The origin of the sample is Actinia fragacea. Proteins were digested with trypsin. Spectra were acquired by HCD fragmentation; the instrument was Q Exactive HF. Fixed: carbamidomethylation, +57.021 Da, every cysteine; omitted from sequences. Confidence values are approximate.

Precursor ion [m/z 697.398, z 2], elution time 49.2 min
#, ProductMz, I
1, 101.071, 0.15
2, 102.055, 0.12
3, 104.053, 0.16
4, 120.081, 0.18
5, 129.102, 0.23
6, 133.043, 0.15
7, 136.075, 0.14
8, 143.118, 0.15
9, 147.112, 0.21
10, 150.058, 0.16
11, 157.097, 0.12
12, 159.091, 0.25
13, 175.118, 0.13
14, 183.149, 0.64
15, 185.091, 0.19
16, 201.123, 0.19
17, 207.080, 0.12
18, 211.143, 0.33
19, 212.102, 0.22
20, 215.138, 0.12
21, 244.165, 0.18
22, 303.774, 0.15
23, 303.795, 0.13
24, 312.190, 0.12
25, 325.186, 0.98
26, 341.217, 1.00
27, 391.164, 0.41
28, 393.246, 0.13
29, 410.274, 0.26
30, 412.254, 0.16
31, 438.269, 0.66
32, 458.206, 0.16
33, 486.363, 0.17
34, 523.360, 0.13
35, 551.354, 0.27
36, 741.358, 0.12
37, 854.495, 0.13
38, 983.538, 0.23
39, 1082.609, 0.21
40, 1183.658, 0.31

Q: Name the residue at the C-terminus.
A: That is lysine (K).

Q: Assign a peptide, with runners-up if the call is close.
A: PLTVETIEVAPPK
ID confidence: 0.99

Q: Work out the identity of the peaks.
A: immonium E = 102.06, y1-H2O = 129.10, y1 = 147.11, a2 = 183.15, b2 = 211.14, y2 = 244.17, b3 = 312.19, y3 = 341.22, b4-H2O = 393.25, y4 = 412.25, y8 = 854.50, y9 = 983.54, y10 = 1082.61, y11 = 1183.66

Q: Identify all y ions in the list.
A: y1, y2, y3, y4, y8, y9, y10 and y11.